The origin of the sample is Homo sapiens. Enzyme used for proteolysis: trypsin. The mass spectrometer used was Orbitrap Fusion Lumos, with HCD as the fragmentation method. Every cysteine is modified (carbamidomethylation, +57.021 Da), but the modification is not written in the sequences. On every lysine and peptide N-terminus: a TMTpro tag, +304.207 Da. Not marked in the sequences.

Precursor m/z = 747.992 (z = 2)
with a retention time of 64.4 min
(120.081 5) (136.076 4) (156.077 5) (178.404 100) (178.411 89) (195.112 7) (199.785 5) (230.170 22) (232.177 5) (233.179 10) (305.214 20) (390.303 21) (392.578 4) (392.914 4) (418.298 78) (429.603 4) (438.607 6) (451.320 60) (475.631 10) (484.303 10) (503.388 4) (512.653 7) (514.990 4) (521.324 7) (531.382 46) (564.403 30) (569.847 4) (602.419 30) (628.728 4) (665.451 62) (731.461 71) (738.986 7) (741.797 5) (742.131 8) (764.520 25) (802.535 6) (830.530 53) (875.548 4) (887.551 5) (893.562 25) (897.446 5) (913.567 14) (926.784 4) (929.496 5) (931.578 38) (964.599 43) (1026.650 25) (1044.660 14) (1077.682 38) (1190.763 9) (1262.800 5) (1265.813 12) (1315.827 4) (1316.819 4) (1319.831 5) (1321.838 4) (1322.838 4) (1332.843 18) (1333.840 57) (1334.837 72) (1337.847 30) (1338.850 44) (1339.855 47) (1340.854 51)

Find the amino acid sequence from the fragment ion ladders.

The precursor ion (m/z 747.992, charge 2+) has a neutral mass of 1493.969 Da.

y ions: C-terminus first, starting mass water plus a proton (19.018):
y1 451.320: +432.302 = K(+304.21)
y2 564.403: +113.083 = L/I
y3 665.451: +101.048 = T
y4 764.520: +99.069 = V
y5 893.562: +129.042 = E
y6 964.599: +71.037 = A
y7 1077.682: +113.083 = L/I
Beyond the last y ion, up to the whole peptide (MH+): 417.29 = L/I with the terminal +304.21

From the N-terminus, the b series, with one proton (1.007) as its origin:
b1 418.298: +417.291 = L/I with the terminal +304.21
b2 531.382: +113.084 = L/I
b3 602.419: +71.037 = A
b4 731.461: +129.042 = E
b5 830.530: +99.069 = V
b6 931.578: +101.048 = T
b7 1044.660: +113.082 = L/I
Last b ion to MH+ minus water: 432.31 = K(+304.21)

matched_peptide = LLAEVTLK; calculated_mass = 1493.968 Da. Note that the steps do not separate L from I.

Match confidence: almost certain
Fragment annotation:
b1	418.298
b4	731.461
y3	665.451
y1	451.320
b5	830.530
b2	531.382
y6	964.599
b6	931.578
y7	1077.682
b3	602.419
y2	564.403
y5	893.562
b7-H2O	1026.650
y4	764.520
a1	390.303
cleaved tag	305.214
b7	1044.660
b6-H2O	913.567
precursor-H2O²⁺	738.986
a5	802.535
a2	503.388
y5-H2O	875.548